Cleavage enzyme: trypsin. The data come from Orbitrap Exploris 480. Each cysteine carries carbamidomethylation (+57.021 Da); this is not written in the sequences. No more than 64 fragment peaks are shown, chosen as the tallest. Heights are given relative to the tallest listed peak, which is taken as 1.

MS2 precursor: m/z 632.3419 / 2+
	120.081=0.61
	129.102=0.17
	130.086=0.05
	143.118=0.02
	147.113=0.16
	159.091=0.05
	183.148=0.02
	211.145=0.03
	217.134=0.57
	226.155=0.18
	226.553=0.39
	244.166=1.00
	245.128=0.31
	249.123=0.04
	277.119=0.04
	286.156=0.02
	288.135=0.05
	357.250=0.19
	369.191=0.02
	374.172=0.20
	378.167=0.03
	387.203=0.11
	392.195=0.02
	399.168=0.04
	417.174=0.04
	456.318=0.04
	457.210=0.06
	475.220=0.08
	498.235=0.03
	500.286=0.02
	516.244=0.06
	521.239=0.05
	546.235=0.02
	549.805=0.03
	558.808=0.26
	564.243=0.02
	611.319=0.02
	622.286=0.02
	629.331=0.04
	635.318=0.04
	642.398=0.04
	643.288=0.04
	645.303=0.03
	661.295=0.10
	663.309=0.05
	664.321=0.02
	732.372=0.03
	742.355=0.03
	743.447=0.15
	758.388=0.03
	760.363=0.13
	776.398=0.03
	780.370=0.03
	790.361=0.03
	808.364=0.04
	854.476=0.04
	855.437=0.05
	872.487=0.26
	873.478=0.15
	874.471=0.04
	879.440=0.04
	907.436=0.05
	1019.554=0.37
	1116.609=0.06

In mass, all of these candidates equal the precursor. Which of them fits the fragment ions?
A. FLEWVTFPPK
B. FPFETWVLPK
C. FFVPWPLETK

Candidate B, FPFETWVLPK.

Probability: 99%
Fragment annotation:
120.08: immonium F
129.10: y1-H2O
130.09: y1-NH3
147.11: y1
159.09: immonium W
183.15: int. LP-CO
211.15: int. LP
217.13: a2
226.16: y2-H2O
244.17: y2
245.13: b2
249.12: int. FE-CO
277.12: int. FE
286.16: int. WV
288.14: int. TW
357.25: y3
369.19: int. TWV-H2O
374.17: int. PFE
378.17: int. FET
387.20: int. TWV
392.20: b3
399.17: int. ETW-H2O
417.17: int. ETW
456.32: y4
475.22: int. PFET
500.29: int. TWVL
516.24: int. ETWV
521.24: b4
549.81: y9-H2O++
558.81: y9++
564.24: int. FETW
622.29: b5
642.40: y5
661.30: int. PFETW
743.45: y6
760.36: int. PFETWV
780.37: a6
790.36: b6-H2O
808.36: b6
854.48: y7-H2O
872.49: y7
879.44: a7
907.44: b7
1019.55: y8
1116.61: y9